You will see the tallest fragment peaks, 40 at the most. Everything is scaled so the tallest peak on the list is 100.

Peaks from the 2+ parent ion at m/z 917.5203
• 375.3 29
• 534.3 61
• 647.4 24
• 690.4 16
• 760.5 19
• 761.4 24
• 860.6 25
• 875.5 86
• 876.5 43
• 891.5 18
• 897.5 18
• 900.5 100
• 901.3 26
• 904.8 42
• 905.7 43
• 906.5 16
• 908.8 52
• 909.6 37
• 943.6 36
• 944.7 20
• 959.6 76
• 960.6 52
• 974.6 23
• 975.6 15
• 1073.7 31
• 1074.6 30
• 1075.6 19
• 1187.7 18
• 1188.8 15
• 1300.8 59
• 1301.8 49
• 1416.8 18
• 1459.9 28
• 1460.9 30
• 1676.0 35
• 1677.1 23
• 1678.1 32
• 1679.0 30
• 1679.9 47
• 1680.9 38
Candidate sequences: {"(tmtpro)-NDLLDVVASIDLSR": 0.99}
Elemental formula: C73[13C]7H137N19[15N]2O27 | Precursor error: +5.0 ppm | Explained intensity: 59% | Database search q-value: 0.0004 | Protein: Copper-transporting ATPase 1 (ATP7A, Q04656) | Protein positions: 1336-1349 | Protein's organism: Homo sapiens | Measured neutral mass: 1833.026 Da
Matched peaks:
• 375.3 29 <y3>
• 534.3 61 <b2>
• 647.4 24 <b3>
• 690.4 16 <y6>
• 760.5 19 <b4>
• 761.4 24 <y7>
• 860.6 25 <y8>
• 875.5 86 <b5>
• 876.5 43 <b5 isotope>
• 891.5 18 <?>
• 897.5 18 <?>
• 900.5 100 <?>
• 901.3 26 <?>
• 904.8 42 <?>
• 905.7 43 <?>
• 906.5 16 <?>
• 908.8 52 <precursor-H2O^2+>
• 909.6 37 <?>
• 943.6 36 <?>
• 944.7 20 <?>
• 959.6 76 <y9>
• 960.6 52 <y9 isotope>
• 974.6 23 <b6>
• 975.6 15 <b6 isotope>
• 1073.7 31 <b7>
• 1074.6 30 <y10>
• 1075.6 19 <y10 isotope>
• 1187.7 18 <y11>
• 1188.8 15 <y11 isotope>
• 1300.8 59 <y12>
• 1301.8 49 <y12 isotope>
• 1416.8 18 <?>
• 1459.9 28 <b11>
• 1460.9 30 <b11 isotope>
• 1676.0 35 <?>
• 1677.1 23 <?>
• 1678.1 32 <?>
• 1679.0 30 <?>
• 1679.9 47 <?>
• 1680.9 38 <?>

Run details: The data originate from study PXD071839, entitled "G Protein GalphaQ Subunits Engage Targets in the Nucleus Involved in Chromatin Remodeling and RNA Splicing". Biological source: Homo sapiens. Digestion: trypsin. How were the spectra acquired? On Orbitrap Fusion, using CID. Fragment masses are of low resolution, good to about 0.5 m/z.